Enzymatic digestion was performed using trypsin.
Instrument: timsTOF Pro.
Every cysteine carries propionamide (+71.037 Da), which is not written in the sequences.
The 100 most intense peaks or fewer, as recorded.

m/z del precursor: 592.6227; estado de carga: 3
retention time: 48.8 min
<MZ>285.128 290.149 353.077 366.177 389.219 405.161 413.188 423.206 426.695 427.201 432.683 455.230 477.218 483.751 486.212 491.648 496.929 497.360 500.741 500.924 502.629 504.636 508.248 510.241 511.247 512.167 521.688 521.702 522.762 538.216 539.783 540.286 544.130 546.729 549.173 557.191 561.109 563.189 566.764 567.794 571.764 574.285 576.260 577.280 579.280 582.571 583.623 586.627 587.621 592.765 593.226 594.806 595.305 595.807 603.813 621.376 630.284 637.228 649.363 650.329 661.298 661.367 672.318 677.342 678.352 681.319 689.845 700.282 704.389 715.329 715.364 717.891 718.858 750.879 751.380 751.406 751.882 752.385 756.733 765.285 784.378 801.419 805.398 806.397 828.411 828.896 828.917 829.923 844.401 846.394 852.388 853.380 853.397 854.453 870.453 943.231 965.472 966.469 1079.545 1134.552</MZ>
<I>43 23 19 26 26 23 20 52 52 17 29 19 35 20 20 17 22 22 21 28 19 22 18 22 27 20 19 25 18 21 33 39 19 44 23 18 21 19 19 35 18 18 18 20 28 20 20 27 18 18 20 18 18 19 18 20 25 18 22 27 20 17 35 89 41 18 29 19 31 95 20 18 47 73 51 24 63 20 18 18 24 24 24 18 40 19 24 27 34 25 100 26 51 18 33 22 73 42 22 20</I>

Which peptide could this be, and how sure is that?
CTFFQILHHTCQR
Estimated confidence: 0.99

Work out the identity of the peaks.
{"852.39": "y6", "715.33": "y5", "677.34": "y10++", "750.88": "y11++", "965.47": "y7", "751.88": "y11++ 13C2", "423.21": "int. FFQ", "426.70": "y6++", "853.40": "y6 13C", "751.38": "y11++ 13C", "966.47": "y7 13C", "540.29": "y8++ 13C", "477.22": "y3", "539.78": "y8++", "500.92": "y11+++", "586.63": "parent-H2O+++", "650.33": "b10++", "389.22": "int. FQI", "801.42": "y12++", "405.16": "b3-H2O", "752.39": "y11++ 13C3", "595.81": "y9-NH3++ 13C", "595.31": "y9-NH3++", "522.76": "b8-NH3++", "594.81": "y9-H2O++", "603.81": "y9++", "427.20": "y6++ 13C"}